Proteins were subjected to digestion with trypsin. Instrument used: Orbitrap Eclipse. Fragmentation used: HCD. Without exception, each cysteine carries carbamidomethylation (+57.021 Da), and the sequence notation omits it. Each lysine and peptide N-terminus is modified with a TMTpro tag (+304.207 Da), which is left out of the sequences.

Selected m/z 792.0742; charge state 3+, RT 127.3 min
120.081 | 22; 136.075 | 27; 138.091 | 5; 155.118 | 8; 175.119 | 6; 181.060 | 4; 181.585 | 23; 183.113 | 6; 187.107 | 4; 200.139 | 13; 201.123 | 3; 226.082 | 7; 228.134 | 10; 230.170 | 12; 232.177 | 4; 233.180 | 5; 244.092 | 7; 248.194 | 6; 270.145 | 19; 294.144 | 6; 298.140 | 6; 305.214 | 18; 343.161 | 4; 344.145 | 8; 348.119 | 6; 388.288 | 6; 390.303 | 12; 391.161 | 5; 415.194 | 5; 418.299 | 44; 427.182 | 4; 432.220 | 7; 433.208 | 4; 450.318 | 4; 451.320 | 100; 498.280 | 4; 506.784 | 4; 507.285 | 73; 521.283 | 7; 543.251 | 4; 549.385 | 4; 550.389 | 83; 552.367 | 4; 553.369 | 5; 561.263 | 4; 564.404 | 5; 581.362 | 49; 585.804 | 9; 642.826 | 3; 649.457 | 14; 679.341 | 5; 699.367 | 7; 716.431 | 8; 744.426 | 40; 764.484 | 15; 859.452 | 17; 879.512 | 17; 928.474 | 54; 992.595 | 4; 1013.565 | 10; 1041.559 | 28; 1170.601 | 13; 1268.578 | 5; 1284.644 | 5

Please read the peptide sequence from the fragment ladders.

A neutral mass of 2373.201 Da follows from the precursor at m/z 792.0742 with charge 3+.

From the C-terminus, the y series, with water plus one proton (19.018) as its origin:
y1 451.320: +432.302 = K(+304.21)
y2 550.389: +99.069 = V
y3 649.457: +99.068 = V
y4 764.484: +115.027 = D
y5 879.512: +115.028 = D
y6 992.595: +113.083 = L/I
Gap between the last y ion and the whole peptide (MH+): 1381.61 = a gap (residues unknown)

Reading the b ions from the N-terminus, with a proton (1.007) as the start:
b1 418.299: +417.292 = L/I with the terminal +304.21
b2 581.362: +163.063 = Y
b3 744.426: +163.064 = Y
b4 859.452: +115.026 = D
b? 1268.578: +409.126 = a gap (residues unknown)

b 1268.578 plus y 992.595 differs from the neutral mass plus two protons by 114.04 = N

Partial sequence: LYYD{409.126}NLDDVVK. L is written for L/I.

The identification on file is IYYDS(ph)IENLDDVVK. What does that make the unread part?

Gap 409.126 -> S(ph)IE (409.125)
Whole peptide: calculated 2373.200 Da, measured 2373.201.

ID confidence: 0.99
Fragment assignments: imm Y at 136.075, int. NL-CO at 200.139, int. EN-H2O at 226.082, int. NL at 228.134, int. EN at 244.092, cleaved tag at 305.214, int. NLD at 343.161, int. LDD at 344.145, a1 at 390.303, b1 at 418.299, y1 at 451.320, y2 at 550.389, a2 at 553.369, b2 at 581.362, y3 at 649.457, a3 at 716.431, b3 at 744.426, y4 at 764.484, b4 at 859.452, y5 at 879.512, b5-H3PO4 at 928.474, y6 at 992.595, b6-H3PO4 at 1041.559, b7-H3PO4 at 1170.601, b7 at 1268.578, b8-H3PO4 at 1284.644